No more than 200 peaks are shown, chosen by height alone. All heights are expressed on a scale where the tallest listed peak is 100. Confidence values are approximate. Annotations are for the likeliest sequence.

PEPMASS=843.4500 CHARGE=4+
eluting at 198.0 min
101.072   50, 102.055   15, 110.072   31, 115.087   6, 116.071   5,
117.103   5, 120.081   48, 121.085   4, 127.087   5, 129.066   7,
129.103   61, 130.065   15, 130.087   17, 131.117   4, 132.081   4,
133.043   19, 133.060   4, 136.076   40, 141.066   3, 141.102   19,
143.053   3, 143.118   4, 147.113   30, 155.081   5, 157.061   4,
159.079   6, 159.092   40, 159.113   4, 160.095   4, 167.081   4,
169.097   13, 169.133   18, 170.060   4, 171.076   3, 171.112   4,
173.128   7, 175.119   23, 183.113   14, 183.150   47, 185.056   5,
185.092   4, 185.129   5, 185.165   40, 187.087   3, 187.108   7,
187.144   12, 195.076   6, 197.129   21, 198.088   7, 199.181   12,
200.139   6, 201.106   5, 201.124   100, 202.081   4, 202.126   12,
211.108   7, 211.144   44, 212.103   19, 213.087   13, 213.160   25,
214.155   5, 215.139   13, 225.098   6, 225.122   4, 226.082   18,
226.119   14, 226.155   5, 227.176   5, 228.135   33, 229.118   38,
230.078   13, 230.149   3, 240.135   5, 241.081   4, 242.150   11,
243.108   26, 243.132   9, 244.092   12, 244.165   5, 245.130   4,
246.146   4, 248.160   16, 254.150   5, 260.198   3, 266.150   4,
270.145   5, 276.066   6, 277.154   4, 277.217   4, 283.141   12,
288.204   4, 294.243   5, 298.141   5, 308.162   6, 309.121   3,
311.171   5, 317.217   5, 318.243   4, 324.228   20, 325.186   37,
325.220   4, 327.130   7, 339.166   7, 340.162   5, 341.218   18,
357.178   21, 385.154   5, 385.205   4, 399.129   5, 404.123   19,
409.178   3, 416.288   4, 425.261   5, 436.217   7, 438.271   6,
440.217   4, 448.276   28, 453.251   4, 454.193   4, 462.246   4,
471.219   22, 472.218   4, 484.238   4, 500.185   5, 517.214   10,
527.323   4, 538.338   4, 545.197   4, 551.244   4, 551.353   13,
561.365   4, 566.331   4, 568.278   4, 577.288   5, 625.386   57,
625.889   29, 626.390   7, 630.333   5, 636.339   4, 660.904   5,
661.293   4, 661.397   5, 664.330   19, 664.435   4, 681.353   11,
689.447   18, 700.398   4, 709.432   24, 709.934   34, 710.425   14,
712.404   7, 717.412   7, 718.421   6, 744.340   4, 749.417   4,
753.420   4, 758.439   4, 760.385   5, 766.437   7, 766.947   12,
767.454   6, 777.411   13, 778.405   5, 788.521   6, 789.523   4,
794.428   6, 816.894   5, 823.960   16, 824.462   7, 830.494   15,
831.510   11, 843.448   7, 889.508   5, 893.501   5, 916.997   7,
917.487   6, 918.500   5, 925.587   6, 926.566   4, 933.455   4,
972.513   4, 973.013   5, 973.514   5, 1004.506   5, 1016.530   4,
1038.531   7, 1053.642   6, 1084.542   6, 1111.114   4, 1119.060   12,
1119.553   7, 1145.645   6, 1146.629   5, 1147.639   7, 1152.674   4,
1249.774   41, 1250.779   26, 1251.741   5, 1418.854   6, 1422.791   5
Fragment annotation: 147.113 (y1 +K), 248.160 (y2 +T), 448.276 (y4 +SL), 561.365 (y5 +I), 689.447 (y6 +K), 788.521 (y7 +V), 925.587 (y8 +H), 1053.642 (y9 +Q), 527.323 (y9²⁺), 1249.774 (y11 +PV), 625.386 (y11²⁺), 660.904 (y12²⁺ +A), 709.432 (y13²⁺ +P), 766.437 (y14²⁺ +N), 823.960 (y15²⁺ +D), 916.997 (y16²⁺ +W), 1038.531 (y18²⁺ +DQ), 229.118 (b2 +DL), 357.178 (b3 +Q), 471.219 (b4 +N), 568.278 (b5 +P), 681.353 (b6 +I), 794.428 (b7 +I), 893.501 (b8 +V), 129.103 (y1-H2O), 130.087 (y1-NH3), 230.149 (y2-H2O), 116.071 (y2-NH3²⁺), 972.513 (y17-NH3²⁺), 211.108 (b2-H2O), 339.166 (b3-H2O), 454.193 (b4-NH3), 551.244 (b5-NH3), 664.330 (b6-NH3), 777.411 (b7-NH3), 201.124 (a2), 266.150 (int(PAP)), 283.141 (int(NPA)), 324.228 (int(PII)), 325.186 (int(NPI)), 327.130 (int(DNP)), 340.162 (int(QNP)), 341.218 (int(IVQ)), 404.123 (int(C[Carbamidomethyl]DQ)), 438.271 (int(NPII)), 462.246 (int(PVQH)), 545.197 (int(DQWD)), 551.353 (int(PIIVQ)), 630.333 (int(PAPVQH)), 664.435 (int(PIIVQL)), 101.072 (imm Q), 110.072 (imm H), 133.043 (imm C(cam)), 159.092 (imm W), 160.095 (imm W isotope), 202.126 (a2 isotope), 472.218 (b4 isotope), 625.889 (y11²⁺ isotope), 626.390 (y11²⁺ 2nd isotope), 709.934 (y13²⁺ isotope), 789.523 (y7 isotope), 824.462 (y15²⁺ isotope), 973.013 (y17-NH3²⁺ isotope), 973.514 (y17-NH3²⁺ 2nd isotope), 1250.779 (y11 isotope)
Top hit: DLQNPIIVQLC[Carbamidomethyl]DQWDNPAPVQHVKISLTK picked at isotope +1
Conf.: high, 90%
PTMs: carbamidomethylation on C11
Chemical formula: C150H241N41O45S
Calculated mass: 3368.7551 Da
Backbone bonds with an ion: 22 of 28
From protein: Structural maintenance of chromosomes flexible hinge domain-containing protein 1 (SMCHD1, A6NHR9)
Position in protein: 1276-1304
Order taken from the database: D1-L2, Q9-C11, D12-Q13, P19-V20, S26-L27

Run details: The biological source of the sample is Homo sapiens. The sample: material: peripheral blood mononuclear cells; treatment: untreated control; extract: nuclear proteins; method: Q Exactive LC-MS/MS. The digestion used trypsin. Fragmented using HCD.